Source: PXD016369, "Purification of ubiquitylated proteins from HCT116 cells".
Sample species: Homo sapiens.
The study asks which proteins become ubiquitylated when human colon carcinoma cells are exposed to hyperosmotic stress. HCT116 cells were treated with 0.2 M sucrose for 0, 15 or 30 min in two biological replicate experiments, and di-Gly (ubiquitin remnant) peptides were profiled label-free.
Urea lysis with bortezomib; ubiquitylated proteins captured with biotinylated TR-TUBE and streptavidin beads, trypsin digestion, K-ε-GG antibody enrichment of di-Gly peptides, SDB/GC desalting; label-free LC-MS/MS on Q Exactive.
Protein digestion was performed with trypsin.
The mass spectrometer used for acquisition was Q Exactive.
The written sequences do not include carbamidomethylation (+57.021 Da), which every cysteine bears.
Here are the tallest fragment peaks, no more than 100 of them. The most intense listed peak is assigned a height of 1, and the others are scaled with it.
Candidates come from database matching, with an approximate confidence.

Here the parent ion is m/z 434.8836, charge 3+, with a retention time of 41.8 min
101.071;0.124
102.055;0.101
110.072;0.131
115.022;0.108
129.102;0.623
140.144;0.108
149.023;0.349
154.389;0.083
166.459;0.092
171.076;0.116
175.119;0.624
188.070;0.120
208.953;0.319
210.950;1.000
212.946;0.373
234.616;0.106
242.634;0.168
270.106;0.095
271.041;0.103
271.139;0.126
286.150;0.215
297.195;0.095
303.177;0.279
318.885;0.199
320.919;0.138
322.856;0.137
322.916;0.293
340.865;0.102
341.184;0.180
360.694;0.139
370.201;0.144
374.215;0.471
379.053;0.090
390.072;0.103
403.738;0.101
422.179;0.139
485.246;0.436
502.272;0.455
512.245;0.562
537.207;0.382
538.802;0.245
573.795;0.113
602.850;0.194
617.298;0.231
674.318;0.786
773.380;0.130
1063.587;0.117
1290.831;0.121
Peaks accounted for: 674.32 is y(6), 175.12 is y(1), 512.25 is b(4)-H2O, 374.22 is y(3), 502.27 is y(4), 485.25 is y(4)-NH3, 303.18 is y(2), 617.30 is y(5), 286.15 is y(2)-NH3, 773.38 is y(7), 101.07 is Imm-Q, 102.06 is a(1), 270.11 is b(3)-H2O
Putative IDs: {"ESAK[GG]VGDQAQR": "very strong, 99%"}
Intensity explained: 39%
Bond coverage: 7 of 10
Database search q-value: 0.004
Protein's organism: Homo sapiens
Precursor neutral mass: 1301.629 Da
Stretches of unproven order: E1-K4